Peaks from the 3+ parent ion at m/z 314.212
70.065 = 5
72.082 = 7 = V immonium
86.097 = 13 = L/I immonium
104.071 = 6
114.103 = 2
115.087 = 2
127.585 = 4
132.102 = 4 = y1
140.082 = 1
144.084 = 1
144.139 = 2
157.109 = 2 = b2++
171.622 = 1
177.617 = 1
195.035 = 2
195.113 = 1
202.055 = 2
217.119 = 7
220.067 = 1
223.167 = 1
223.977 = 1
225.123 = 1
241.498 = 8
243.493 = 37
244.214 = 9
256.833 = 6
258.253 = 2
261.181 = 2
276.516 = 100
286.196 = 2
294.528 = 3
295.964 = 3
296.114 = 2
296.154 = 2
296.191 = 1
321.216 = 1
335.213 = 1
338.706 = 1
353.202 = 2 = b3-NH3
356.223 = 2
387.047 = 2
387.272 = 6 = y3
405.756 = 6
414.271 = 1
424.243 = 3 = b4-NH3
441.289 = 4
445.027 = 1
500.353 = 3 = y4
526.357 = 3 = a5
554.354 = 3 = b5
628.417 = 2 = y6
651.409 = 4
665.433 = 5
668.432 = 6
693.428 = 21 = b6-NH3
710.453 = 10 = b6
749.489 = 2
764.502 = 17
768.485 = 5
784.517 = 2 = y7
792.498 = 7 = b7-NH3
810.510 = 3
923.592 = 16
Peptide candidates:
1. RRGAIRVL [99%]
Elemental formula: C40H77N17O9 | Monoisotopic mass: 939.6090 Da | Explained intensity: 23% | Species: Homo sapiens

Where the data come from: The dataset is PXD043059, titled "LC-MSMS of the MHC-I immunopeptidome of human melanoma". In terms of species, the sample is from Homo sapiens. The study maps the MHC class I immunopeptidome of human melanoma to identify tumor antigens for immunotherapy. HLA class I-bound peptides were immunopurified and sequenced by LC-MS/MS, and the peptides were identified against sample-specific databases built from RNA-sequencing. The deposited runs come from several melanoma samples (cell lines or tumor tissues), each injected once or twice, with no treatment groups. Sample details: extract: MHC class I immunoprecipitated peptides. Keep in mind that nobody digested this sample with a protease before measuring it. The instrument was orbitrap.